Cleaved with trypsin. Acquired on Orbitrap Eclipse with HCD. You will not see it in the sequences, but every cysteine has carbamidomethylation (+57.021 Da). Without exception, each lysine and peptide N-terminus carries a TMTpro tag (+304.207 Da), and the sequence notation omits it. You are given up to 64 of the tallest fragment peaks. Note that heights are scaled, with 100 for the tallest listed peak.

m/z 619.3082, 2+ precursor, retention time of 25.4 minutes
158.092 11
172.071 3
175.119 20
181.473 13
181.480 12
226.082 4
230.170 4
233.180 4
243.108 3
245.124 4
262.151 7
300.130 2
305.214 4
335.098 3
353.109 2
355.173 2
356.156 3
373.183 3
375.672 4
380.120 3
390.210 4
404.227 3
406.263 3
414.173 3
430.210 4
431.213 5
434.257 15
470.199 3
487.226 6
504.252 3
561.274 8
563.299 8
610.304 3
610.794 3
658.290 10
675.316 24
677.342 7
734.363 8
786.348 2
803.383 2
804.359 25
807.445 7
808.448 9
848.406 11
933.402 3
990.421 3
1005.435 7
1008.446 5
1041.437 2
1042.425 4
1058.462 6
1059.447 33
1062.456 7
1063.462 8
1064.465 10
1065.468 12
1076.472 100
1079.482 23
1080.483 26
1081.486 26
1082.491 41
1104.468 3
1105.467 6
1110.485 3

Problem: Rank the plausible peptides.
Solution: EENGNQSR - 99%

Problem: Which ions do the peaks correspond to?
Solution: [(158.092, "y1-NH3"), (175.119, "y1"), (245.124, "y2-NH3"), (262.151, "y2"), (300.130, "int. GNQ"), (305.214, "tag ion"), (373.183, "y3-NH3"), (390.210, "y3"), (406.263, "a1"), (414.173, "int. NGNQ"), (434.257, "b1"), (487.226, "y4-NH3"), (504.252, "y4"), (561.274, "y5"), (563.299, "b2"), (610.304, "precursor-H2O^2"), (610.794, "precursor-NH3^2"), (658.290, "y6-NH3"), (675.316, "y6"), (677.342, "b3"), (734.363, "b4"), (786.348, "y7-H2O"), (804.359, "y7"), (848.406, "b5")]

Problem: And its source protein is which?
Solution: Protein Aster-B (GRAMD1B, Q3KR37, Homo sapiens), residues 419 to 426; it is shared, with other genes numbering 1.

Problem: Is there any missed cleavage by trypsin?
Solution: Count: 0.

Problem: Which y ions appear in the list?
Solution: y1, y2, y3, y4, y5, y6 and y7.

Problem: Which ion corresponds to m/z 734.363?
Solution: The ion b4 gives the peak at m/z 734.363; it corresponds to the first 4 residues (EENG), charge 1+.